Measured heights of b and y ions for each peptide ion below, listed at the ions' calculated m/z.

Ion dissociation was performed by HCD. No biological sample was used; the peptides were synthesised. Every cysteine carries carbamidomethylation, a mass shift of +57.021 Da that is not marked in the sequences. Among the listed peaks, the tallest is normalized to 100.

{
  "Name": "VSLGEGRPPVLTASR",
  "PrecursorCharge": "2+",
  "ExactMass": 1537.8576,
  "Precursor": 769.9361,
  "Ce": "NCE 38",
  "x": [175.119,187.108,262.151,333.188,357.213,372.224,420.751,434.236,498.801,527.312,547.320,591.833,620.344,646.388,676.886,699.378,720.402,743.441,840.494,893.484,992.552,1105.636,1206.684,1277.721,1364.753],
  "rel": [30,16,4,5,1,3,15,6,1,23,8,1,1,1,4,29,2,11,100,2,5,4,2,2,2],
  "annotation": ["y1","b2","y2","y3","b4","y7²⁺","y8²⁺","y4","y9²⁺","y10²⁺","y5","y11²⁺","y12²⁺","y6","y13²⁺","b7","y14²⁺","y7","y8","b9","b10","b11","b12","b13","b14"]
}

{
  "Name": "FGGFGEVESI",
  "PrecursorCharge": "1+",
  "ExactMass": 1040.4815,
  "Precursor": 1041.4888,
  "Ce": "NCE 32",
  "x": [132.102,205.097,219.134,262.119,348.177,409.187,466.208,576.288,595.251,694.320,823.362,910.394],
  "rel": [13,49,24,100,9,25,18,5,90,41,17,10],
  "annotation": ["y1","b2","y2","b3","y3","b4","b5","y5","b6","b7","b8","b9"]
}

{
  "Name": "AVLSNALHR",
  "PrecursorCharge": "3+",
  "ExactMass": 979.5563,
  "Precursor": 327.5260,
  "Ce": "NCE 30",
  "x": [171.113,175.119,248.653,312.178,349.191,405.733,425.262,496.299,610.342,697.374],
  "rel": [30,90,10,46,19,14,49,48,58,100],
  "annotation": ["b2","y1","y4²⁺","y2","y6²⁺","y7²⁺","y3","y4","y5","y6"]
}

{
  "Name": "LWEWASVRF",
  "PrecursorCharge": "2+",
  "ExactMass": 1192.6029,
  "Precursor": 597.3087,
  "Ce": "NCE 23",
  "x": [166.086,300.171,322.187,421.256,429.213,447.727,508.288,514.769,540.767,579.325,615.293,686.330,765.404,872.430,894.447,1028.531,1080.526],
  "rel": [3,56,6,3,25,2,18,15,11,27,7,6,49,1,100,2,6],
  "annotation": ["y1","b2","y2","y3","b3","y7²⁺","y4","b8²⁺","y8²⁺","y5","b4","b5","y6","b7","y7","b8","y8"]
}

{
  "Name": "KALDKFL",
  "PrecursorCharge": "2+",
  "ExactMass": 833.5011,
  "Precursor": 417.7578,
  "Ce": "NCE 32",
  "x": [132.102,200.139,279.170,313.223,352.211,407.265,428.250,522.292,556.345,635.376,703.414,706.413],
  "rel": [59,18,59,27,18,41,100,41,77,27,14,50],
  "annotation": ["y1","b2","y2","b3","b6²⁺","y3","b4","y4","b5","y5","b6","y6"]
}

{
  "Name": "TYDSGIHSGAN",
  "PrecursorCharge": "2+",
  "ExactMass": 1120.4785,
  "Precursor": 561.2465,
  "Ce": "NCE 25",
  "x": [133.061,204.098,265.118,348.151,380.145,467.177,485.210,495.220,510.723,598.294,655.316,742.348,774.342,857.375,918.395,989.432,1020.438],
  "rel": [7,1,31,2,13,2,8,1,6,3,9,22,2,100,2,8,5],
  "annotation": ["y1","y2","b2","y4","b3","b4","y5","b10²⁺","y10²⁺","y6","y7","y8","b7","y9","b9","b10","y10"]
}

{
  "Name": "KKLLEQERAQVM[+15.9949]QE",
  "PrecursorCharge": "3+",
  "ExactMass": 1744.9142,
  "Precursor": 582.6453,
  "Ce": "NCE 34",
  "x": [129.102,148.060,242.186,257.197,276.119,370.281,423.154,483.365,513.309,548.827,612.408,612.857,662.391,735.909,799.938],
  "rel": [85,61,3,25,28,15,10,6,6,13,4,100,82,48,7],
  "annotation": ["b2²⁺","y1","b4²⁺","b2","y2","b3","y3","b4","b8²⁺","b9²⁺","b5","b10²⁺","b11²⁺","b12²⁺","b13²⁺"]
}

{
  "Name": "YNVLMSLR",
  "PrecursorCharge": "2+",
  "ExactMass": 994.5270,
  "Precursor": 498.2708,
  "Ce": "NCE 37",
  "x": [175.119,278.114,288.203,310.183,375.235,377.182,506.276,619.360,718.428,832.471],
  "rel": [32,90,6,2,22,10,84,100,67,37],
  "annotation": ["y1","b2","y2","y5²⁺","y3","b3","y4","y5","y6","y7"]
}

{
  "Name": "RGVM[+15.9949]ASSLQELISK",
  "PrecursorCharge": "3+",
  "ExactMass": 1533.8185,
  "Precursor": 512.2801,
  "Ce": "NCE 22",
  "x": [147.113,230.620,234.145,266.139,309.655,313.198,347.229,353.171,359.211,409.713,415.753,459.269,460.234,460.313,473.742,502.785,531.271,538.264,589.356,594.806,618.303,651.348,661.355,694.864,705.335,717.414,818.419,830.498,917.530,946.477,1004.562,1075.520,1188.604],
  "rel": [7,26,37,16,38,6,21,9,17,11,21,10,23,16,11,7,37,33,51,24,22,8,1,4,53,100,17,24,38,3,5,6,4],
  "annotation": ["y1","b4²⁺","y2","b5²⁺","b6²⁺","b3","y3","b7²⁺","y6²⁺","b8²⁺","y7²⁺","y8²⁺","b4","y4","b9²⁺","y9²⁺","b5","b10²⁺","y5","b11²⁺","b6","b12²⁺","y12²⁺","b13²⁺","b7","y6","b8","y7","y8","b9","y9","b10","b11"]
}

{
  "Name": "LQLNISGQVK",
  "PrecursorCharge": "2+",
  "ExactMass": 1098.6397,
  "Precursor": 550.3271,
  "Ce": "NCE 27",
  "x": [147.113,242.150,246.181,355.234,431.261,469.277,493.785,518.293,582.361,631.377,745.420,858.504,986.563],
  "rel": [5,67,3,9,10,4,7,25,3,12,36,100,4],
  "annotation": ["y1","b2","y2","b3","y4","b4","y9²⁺","y5","b5","y6","y7","y8","y9"]
}

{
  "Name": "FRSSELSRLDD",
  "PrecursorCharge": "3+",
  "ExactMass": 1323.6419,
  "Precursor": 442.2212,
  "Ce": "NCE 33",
  "x": [134.045,239.624,249.072,304.145,304.177,362.156,391.209,424.211,478.241,482.254,518.257,596.309,605.289,607.283,718.373,720.367],
  "rel": [13,1,6,1,10,1,5,6,26,13,10,17,100,76,28,6],
  "annotation": ["y1","b4²⁺","y2","b5²⁺","b2","y3","b3","y7²⁺","b4","b8²⁺","y4","b10²⁺","y5","b5","y6","b6"]
}